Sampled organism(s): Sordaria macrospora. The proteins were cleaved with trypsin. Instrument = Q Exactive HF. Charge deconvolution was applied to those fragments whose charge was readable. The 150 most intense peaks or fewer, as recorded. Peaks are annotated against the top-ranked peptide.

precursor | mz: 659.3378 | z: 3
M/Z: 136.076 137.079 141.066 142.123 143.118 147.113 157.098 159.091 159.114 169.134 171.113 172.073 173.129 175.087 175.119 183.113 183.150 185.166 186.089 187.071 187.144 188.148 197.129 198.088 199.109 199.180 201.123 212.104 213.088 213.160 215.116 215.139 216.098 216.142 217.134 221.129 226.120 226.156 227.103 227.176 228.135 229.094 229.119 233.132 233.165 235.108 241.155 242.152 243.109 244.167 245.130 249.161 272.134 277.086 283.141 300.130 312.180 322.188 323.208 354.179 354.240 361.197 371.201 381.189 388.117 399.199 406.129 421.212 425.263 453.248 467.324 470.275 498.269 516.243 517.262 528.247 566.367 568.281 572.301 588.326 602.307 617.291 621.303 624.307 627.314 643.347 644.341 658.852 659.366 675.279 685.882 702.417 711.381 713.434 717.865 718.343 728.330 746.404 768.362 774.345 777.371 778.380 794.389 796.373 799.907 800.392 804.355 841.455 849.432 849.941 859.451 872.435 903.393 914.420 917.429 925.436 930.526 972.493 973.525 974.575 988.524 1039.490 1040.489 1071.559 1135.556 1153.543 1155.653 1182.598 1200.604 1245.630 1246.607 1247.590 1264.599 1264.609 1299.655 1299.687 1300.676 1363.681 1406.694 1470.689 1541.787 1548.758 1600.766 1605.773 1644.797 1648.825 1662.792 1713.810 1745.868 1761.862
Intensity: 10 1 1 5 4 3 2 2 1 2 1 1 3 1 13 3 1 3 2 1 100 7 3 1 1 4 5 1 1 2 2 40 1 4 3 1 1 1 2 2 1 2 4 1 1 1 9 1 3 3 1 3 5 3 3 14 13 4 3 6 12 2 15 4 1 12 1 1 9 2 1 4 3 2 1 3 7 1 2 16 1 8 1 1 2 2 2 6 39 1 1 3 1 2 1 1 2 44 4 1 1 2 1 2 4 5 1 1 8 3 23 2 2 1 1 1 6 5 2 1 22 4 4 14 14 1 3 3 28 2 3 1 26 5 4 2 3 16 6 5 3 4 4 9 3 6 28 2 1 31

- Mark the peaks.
  136.076 is Imm-Y, 137.079 is Imm-Y M+1, 143.118 is int(AV-CO), 157.098 is int(VG), 171.113 is int(AV), 172.073 is int(GGG), 173.129 is int(IS-CO), 175.119 is y1, 183.113 is int(IS-H2O), 185.166 is int(IV-CO), 186.089 is int(GGA), 187.144 is a2, 188.148 is a2 M+1, 197.129 is b2-H2O, 201.123 is int(IS), 213.160 is int(IV), 215.139 is b2, 216.142 is b2 M+1, 228.135 is int(GAV), 229.094 is int(GGGG), 229.119 is int(VE), 235.108 is int(AY), 243.109 is int(GGGA), 277.086 is int(EM(+15.99)), 312.180 is y2, 388.117 is int(EM(+15.99)E-H2O), 406.129 is int(EM(+15.99)E), 425.263 is y3, 568.281 is y9(2+), 588.326 is y4, 794.389 is y15-H2O(2+), 872.435 is y17-H2O(2+), 988.524 is y8, 1071.559 is y9-CH4SO, 1135.556 is y9, 1200.604 is y10-CH4SO, 1264.599 is y10, 1363.681 is y11, 1548.758 is y14, 1605.773 is y15, 1644.797 is y16-H2O, 1662.792 is y16, 1761.862 is y17

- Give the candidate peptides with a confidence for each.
  #1 TIVGGGGAVEM(+15.99)EISAYLHR, 99%

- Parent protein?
  T-complex protein 1 subunit eta (SMACR_06061, A0A8S8ZLD2), residues 406 to 424.

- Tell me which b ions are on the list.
  b2.

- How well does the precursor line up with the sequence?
  Theoretical m/z 659.3350; mass error +4.2 ppm.